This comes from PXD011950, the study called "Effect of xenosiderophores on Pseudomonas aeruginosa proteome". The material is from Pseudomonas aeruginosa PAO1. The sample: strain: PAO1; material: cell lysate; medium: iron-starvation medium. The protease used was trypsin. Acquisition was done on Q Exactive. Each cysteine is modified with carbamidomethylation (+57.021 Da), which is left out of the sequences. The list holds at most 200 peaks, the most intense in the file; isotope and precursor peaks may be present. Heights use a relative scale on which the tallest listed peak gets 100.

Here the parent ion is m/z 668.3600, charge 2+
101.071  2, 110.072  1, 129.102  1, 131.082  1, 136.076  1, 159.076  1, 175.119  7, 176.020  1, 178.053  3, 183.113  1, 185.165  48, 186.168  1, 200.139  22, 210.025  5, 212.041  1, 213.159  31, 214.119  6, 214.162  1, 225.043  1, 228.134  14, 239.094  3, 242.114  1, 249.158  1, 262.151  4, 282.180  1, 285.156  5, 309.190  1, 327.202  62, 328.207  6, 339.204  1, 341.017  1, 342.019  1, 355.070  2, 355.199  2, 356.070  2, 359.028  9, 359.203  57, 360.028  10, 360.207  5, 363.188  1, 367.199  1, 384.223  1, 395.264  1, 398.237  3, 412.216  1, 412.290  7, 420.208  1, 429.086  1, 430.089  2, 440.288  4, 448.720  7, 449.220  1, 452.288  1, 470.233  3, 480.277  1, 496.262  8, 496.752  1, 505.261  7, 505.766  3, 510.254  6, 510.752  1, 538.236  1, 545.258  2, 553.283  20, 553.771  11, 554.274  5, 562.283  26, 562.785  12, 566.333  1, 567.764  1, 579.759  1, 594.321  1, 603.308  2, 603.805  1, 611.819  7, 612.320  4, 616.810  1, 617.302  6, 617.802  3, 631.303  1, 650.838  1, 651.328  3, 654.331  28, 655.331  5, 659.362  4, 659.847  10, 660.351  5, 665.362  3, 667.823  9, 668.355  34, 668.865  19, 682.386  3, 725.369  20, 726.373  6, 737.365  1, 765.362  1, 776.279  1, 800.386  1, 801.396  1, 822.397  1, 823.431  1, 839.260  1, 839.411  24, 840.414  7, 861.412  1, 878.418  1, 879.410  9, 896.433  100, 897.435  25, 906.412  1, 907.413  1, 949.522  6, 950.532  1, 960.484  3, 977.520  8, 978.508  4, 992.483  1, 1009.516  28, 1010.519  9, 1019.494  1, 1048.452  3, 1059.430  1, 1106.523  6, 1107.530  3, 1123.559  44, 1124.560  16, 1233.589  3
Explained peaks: y1 (175.119) | y2 (262.151) | y3 (359.203) | y4 (496.262) | y5 (553.283) | y6 (654.331) | y7 (725.369) | y7(2+) (363.188) | y8 (839.411) | y8(2+) (420.208) | y9 (896.433) | y9(2+) (448.720) | y10 (1009.516) | y10(2+) (505.261) | y11 (1123.559) | y11(2+) (562.283) | y12(2+) (611.819) | b2 (213.159) | b3 (327.202) | b4 (440.288) | b7 (682.386) | b10 (977.520) | y9-H2O (878.418) | y9-NH3 (879.410) | y10-NH3 (992.483) | y10-NH3(2+) (496.752) | y11-NH3 (1106.523) | y11-NH3(2+) (553.771) | y12-NH3(2+) (603.308) | b3-H2O (309.190) | b5-NH3 (480.277) | b6-NH3 (594.321) | b7-NH3 (665.362) | b9-NH3 (823.431) | b10-NH3 (960.484) | a2 (185.165) | a4 (412.290) | a10 (949.522) | parent-NH3(2+) (659.847) | parent(2+) (668.355) | internal TG-CO (131.082) | internal TG (159.076) | internal NL-CO (200.139) | internal VN (214.119) | internal NL (228.134) | internal NLG (285.156) | internal VNLG (384.223) | H immonium (110.072) | a2 iso1 (186.168) | b2 iso1 (214.162) | b3 iso1 (328.207) | y3 iso1 (360.207) | y9(2+) iso1 (449.220) | y10(2+) iso1 (505.766) | y11-NH3(2+) iso1 (554.274) | y11(2+) iso1 (562.785) | y12-NH3(2+) iso1 (603.805) | y12(2+) iso1 (612.320) | y6 iso1 (655.331) | parent-NH3(2+) iso1 (660.351) | y7 iso1 (726.373) | y8 iso1 (840.414) | y9 iso1 (897.435) | a10 iso1 (950.532) | y10 iso1 (1010.519) | y11-NH3 iso1 (1107.530) | y11 iso1 (1124.560)
Suggested sequence: LVNLGNATGHPSR
Probability: 99%
Next best: nothing close
Modified residues: none
Chemical formula: C56H94N20O18
Calculated mass: 1334.7055 Da
Cleavages seen: 12 of 12
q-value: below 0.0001
Protein: Adenosylhomocysteinase (ahcY, Q9I685)
Taxon: Pseudomonas aeruginosa
Residues whose order the peaks leave open: none